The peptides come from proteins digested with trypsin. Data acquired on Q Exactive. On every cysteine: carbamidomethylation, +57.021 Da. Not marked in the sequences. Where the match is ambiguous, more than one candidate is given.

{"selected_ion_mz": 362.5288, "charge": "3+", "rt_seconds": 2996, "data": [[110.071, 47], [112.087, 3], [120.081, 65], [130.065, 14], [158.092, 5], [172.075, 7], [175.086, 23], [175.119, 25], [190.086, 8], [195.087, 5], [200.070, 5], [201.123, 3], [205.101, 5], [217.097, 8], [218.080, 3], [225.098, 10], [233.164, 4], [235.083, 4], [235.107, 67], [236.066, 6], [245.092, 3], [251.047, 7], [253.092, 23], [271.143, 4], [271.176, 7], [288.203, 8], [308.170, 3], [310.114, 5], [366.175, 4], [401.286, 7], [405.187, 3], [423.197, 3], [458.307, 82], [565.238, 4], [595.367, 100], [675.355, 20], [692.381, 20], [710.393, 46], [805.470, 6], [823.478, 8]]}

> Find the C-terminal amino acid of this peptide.
Residue: arginine (R).

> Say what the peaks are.
175.119 is y(1); 288.203 is y(2); 401.286 is y(3); 458.307 is y(4); 595.367 is y(5); 710.393 is y(6); 823.478 is y(7); 158.092 is y(1)-NH3; 271.176 is y(2)-NH3; 692.381 is y(6)-H2O; 805.470 is y(7)-H2O; 245.092 is b(2)-H2O; 235.107 is a(2); 195.087 is internal-HG; 225.098 is internal-DH-CO; 253.092 is internal-DH; 308.170 is internal-HGI; 310.114 is internal-DHG; 366.175 is internal-IDH; 423.197 is internal-IDHG; 110.071 is imm. H; 112.087 is imm. R-NH3; 120.081 is imm. F

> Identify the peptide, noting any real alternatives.
1) DFIDHGILR [secure, 99%]

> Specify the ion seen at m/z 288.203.
m/z 288.203: y(2), the last 2 residues (LR), charge 1+.

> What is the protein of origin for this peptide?
Glycosyltransferase subfamily 4-like N-terminal domain-containing protein (HMPREF9195_00922, A0AA87TF48, Treponema medium), residues 138 to 146.